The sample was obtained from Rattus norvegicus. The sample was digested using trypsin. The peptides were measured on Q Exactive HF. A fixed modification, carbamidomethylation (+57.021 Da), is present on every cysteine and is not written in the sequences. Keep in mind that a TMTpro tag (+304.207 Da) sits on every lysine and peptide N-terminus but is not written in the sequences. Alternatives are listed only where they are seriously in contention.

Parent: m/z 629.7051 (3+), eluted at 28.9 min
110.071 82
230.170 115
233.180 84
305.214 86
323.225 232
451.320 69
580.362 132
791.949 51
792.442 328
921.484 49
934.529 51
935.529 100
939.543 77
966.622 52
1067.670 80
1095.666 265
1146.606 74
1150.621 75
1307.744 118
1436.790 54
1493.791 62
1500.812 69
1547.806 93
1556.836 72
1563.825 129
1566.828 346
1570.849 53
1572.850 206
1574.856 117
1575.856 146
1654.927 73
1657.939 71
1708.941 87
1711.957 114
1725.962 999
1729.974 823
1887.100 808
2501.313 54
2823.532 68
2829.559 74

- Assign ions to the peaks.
  * 451.320 = y1
* 580.362 = y2
* 792.442 = y4
* 921.484 = y5
* 966.622 = b3
* 1095.666 = b4
* 1307.744 = b6
* 1436.790 = b7
* 1067.670 = a4
* 1887.100 = prec
* 305.214 = cleaved tag

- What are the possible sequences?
  TKQEPDEK (prob. 99%)